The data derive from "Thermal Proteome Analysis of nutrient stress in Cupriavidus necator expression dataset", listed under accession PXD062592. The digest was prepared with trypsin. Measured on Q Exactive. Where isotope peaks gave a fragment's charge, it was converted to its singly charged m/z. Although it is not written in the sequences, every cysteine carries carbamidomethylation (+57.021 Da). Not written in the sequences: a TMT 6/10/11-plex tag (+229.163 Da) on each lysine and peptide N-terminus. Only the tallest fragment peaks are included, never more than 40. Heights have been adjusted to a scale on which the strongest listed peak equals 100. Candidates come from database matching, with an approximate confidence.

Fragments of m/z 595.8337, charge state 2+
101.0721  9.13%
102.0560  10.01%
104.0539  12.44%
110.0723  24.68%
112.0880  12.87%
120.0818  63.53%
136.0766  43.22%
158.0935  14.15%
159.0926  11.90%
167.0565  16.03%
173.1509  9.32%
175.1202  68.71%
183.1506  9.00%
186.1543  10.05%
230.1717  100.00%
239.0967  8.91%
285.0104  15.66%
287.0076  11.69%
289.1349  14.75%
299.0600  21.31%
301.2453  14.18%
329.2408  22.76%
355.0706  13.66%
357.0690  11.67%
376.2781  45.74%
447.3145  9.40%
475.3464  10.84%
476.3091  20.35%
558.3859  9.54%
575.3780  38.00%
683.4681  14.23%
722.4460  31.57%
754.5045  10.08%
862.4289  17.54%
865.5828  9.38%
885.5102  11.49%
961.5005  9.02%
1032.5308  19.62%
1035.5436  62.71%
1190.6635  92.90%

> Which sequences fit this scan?
VFVFYMR (99%)

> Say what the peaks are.
imm M = 104.0539, imm R-NH3 = 112.0880, imm F = 120.0818, imm Y = 136.0766, y1-NH3 = 158.0935, y1 = 175.1202, whole tag = 230.1717, y2-NH3 = 289.1349, a1 = 301.2453, b1 = 329.2408, b2 = 476.3091, b3 = 575.3780, b4 = 722.4460, y6 = 862.4289, b5 = 885.5102, prec = 1190.6635

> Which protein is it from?
Predicted redox protein, regulator of disulfide-bond formation (H16_A2760, Q0K832), residues 67 to 73.

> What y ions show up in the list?
y1 and y6.

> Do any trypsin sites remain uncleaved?
Count: 0.